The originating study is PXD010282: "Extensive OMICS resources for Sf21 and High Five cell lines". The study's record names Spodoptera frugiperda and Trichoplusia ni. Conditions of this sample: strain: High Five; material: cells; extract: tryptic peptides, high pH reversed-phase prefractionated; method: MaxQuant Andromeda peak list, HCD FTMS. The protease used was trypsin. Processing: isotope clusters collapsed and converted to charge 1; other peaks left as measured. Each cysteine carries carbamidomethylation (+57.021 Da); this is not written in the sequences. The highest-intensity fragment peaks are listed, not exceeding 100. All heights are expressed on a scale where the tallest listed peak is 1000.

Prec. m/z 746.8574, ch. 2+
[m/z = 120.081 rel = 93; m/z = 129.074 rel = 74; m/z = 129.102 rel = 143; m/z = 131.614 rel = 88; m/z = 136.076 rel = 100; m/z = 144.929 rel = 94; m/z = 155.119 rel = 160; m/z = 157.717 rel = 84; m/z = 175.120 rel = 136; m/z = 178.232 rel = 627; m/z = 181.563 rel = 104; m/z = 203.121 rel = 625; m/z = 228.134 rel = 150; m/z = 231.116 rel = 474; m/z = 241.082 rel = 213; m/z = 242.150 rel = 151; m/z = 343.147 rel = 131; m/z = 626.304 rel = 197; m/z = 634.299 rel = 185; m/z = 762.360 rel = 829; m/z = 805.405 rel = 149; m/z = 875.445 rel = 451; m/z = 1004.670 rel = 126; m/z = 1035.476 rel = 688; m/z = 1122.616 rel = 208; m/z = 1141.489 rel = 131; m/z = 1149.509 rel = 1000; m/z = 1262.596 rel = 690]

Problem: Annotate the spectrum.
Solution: 175.12 = y1 +R, 634.30 = y5, 762.36 = y6 +Q, 875.45 = y7 +I, 1035.48 = y8 +C, 1149.51 = y9 +N, 1262.60 = y10 +L, 231.12 = b2 +VM, 203.12 = a2, 228.13 = int(LN), 242.15 = int(IQ)

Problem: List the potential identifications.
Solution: {"VMLNCIQVCEAR": "very high"}

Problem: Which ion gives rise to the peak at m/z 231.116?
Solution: The ion b2 accounts for m/z 231.116: the first 2 residues (VM), charge 1+.

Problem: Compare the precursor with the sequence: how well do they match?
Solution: The theoretical value, m/z 746.8571, yields a relative error of +0.4 ppm.

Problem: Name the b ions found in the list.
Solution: b2.

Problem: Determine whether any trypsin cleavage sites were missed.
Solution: No site was missed.